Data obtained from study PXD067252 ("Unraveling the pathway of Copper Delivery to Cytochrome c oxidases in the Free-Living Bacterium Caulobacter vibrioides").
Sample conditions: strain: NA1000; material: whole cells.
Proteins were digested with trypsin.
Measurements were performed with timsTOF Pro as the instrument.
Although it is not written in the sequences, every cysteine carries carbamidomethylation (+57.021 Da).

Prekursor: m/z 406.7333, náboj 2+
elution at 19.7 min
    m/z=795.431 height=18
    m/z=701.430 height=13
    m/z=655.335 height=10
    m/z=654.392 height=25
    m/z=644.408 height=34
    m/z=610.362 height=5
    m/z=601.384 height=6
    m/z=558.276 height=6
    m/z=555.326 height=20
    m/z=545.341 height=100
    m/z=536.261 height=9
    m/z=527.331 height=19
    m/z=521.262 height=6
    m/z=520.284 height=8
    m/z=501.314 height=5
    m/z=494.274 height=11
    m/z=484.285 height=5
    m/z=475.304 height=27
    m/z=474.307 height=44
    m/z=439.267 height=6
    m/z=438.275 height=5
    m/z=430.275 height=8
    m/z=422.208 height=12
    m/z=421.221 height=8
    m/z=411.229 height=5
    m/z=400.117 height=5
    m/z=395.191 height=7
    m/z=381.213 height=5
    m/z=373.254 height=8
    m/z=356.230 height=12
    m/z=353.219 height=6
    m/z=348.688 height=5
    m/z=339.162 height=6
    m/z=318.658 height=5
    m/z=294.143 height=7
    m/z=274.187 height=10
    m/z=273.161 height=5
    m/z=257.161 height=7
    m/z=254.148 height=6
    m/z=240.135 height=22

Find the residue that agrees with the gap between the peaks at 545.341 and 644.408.
The residue matching the gap of 99.067 is valine (V), residue mass 99.068.

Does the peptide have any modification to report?
Yes, it bears cyclisation to pyroglutamate on the N-terminus.

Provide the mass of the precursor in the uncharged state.
(m/z − 1.00728) × 2 = 811.452 Da.

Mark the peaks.
y2 at 274.187 | y3 at 373.254 | y4 at 474.307 | y5 at 545.341 | y6 at 644.408 | y7 at 701.430 | b4 at 339.162 | y2-NH3 at 257.161 | y3-NH3 at 356.230 | y5-H2O at 527.331 | b5-H2O at 422.208 | a3 at 240.135

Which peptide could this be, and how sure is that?
(-17.03)-QGVATVVR
Chance of being right: 99%

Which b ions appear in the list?
b4.

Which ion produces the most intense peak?
The signal at m/z 545.341 is annotated y5: the last 5 residues (ATVVR), charge 1+.

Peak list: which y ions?
y2, y3, y4, y5, y6 and y7.